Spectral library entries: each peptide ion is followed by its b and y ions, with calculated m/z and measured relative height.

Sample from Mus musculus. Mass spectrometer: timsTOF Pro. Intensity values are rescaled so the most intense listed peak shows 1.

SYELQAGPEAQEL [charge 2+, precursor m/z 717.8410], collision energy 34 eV
380.145 0.70 [b3]
389.203 1.00 [y3]
493.229 0.47 [b4]
621.288 0.39 [b5]
686.336 0.12 [y6]
692.325 0.49 [b6]
743.357 0.79 [y7]
749.346 0.10 [b7]
814.394 0.64 [y8]
942.453 0.39 [y9]
975.442 0.79 [b9]
1046.479 0.53 [b10]

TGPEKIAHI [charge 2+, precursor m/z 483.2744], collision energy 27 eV
340.198 0.66 [y3]
385.172 0.31 [b4]
453.282 0.35 [y4]
513.267 0.41 [b5]
581.377 0.93 [y5]
626.351 0.57 [b6]
697.388 0.74 [b7]
710.420 0.64 [y6]
807.472 1.00 [y7]
834.447 0.34 [b8]
864.494 0.54 [y8]

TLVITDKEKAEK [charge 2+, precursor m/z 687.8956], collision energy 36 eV
314.207 0.51 [b3]
347.193 0.35 [y3]
528.339 0.16 [b5]
604.330 0.43 [y5]
643.366 0.24 [b6]
732.425 0.07 [y6]
847.452 0.08 [y7]
948.500 1.00 [y8]
1028.599 0.14 [b9]
1061.584 0.30 [y9]
1099.636 0.40 [b10]

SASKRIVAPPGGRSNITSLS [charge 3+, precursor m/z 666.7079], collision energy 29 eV
306.166 0.15 [y3]
371.732 0.53 [b7++]
455.777 0.71 [b9++]
544.788 0.63 [y11++]
593.315 1.00 [y12++]
628.833 0.79 [y13++]
739.913 0.41 [b15++]
742.457 0.41 [b7]
796.455 0.41 [b16++]
813.494 0.36 [b8]
846.979 0.46 [b17++]
877.008 0.31 [y17++]
890.495 0.90 [b18++]
920.524 0.90 [y18++]
947.037 0.43 [b19++]
1088.569 0.64 [y11]

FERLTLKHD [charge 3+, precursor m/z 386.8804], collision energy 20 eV
399.199 0.77 [y3]
433.219 0.68 [b3]
441.761 0.74 [y7++]
444.769 0.46 [b7++]
506.283 1.00 [y8++]
512.283 0.37 [y4]
513.298 0.62 [b8++]
546.303 0.48 [b4]
613.330 0.27 [y5]
647.351 0.28 [b5]
888.530 0.18 [b7]

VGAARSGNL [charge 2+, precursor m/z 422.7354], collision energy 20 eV
390.198 0.34 [y4]
546.299 0.20 [y5]
599.326 0.49 [b7]
617.337 0.40 [y6]
688.374 0.35 [y7]
713.369 0.69 [b8]
745.395 1.00 [y8]

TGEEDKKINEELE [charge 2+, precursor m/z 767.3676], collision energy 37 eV
390.187 0.56 [y3]
417.162 0.70 [b4]
532.189 0.15 [b5]
633.273 0.41 [y5]
660.284 0.38 [b6]
746.357 1.00 [y6]
788.378 0.89 [b7]
874.452 0.74 [y7]
901.463 0.94 [b8]
1002.547 0.43 [y8]
1015.505 0.67 [b9]

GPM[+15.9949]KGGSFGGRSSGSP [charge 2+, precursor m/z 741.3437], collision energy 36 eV
302.117 0.90 [b3]
487.233 0.90 [b5]
704.332 0.59 [y8]
835.377 0.36 [b9]
851.401 0.95 [y9]
938.433 1.00 [y10]
995.454 0.79 [y11]
1052.476 1.00 [y12]

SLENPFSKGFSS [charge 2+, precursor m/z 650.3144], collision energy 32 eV
330.166 0.29 [b3]
397.172 0.44 [y4]
444.209 0.27 [b4]
525.267 0.26 [y5]
759.367 0.54 [y7]
856.420 1.00 [y8]
960.479 0.21 [b9]
970.463 0.44 [y9]

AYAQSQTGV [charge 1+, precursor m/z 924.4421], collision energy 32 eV
404.214 0.35 [y4]
434.203 0.64 [b4]
491.246 0.64 [y5]
521.235 0.90 [b5]
619.305 0.51 [y6]
649.294 1.00 [b6]
690.342 0.44 [y7]
750.342 0.95 [b7]
807.363 0.31 [b8]

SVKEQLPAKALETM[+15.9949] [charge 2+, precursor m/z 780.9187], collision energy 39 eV
315.203 1.00 [b3]
396.144 0.68 [y3]
444.245 0.95 [b4]
509.228 0.61 [y4]
572.304 0.42 [b5]
580.265 0.54 [y5]
685.388 0.73 [b6]
708.360 0.32 [y6]
779.397 0.95 [y7]
782.441 0.82 [b7]
876.450 0.93 [y8]
981.573 0.77 [b9]
989.534 0.12 [y9]

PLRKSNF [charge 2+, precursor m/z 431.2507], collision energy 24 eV
367.245 0.54 [b3]
495.256 0.42 [y4]
495.340 0.60 [b4]
582.372 0.55 [b5]
651.357 0.28 [y5]
696.415 0.74 [b6]
764.441 1.00 [y6]

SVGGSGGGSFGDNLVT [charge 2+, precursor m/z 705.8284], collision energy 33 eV
301.151 1.00 [b4]
388.183 0.60 [b5]
445.204 0.42 [b6]
446.261 0.80 [y4]
502.226 0.66 [b7]
559.247 0.62 [b8]
561.288 0.51 [y5]
618.309 1.00 [y6]
646.279 0.10 [b9]
765.378 0.48 [y7]
793.348 0.32 [b10]
850.369 0.56 [b11]
909.431 0.42 [y9]
965.396 0.57 [b12]
966.453 0.50 [y10]
1023.474 0.74 [y11]
1079.439 0.64 [b13]

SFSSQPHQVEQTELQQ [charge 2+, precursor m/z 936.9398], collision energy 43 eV
388.219 0.95 [y3]
517.262 0.45 [y4]
537.230 0.92 [b5]
618.309 0.52 [y5]
634.283 0.82 [b6]
771.342 0.18 [b7]
875.411 0.81 [y7]
899.401 1.00 [b8]
998.469 0.82 [b9]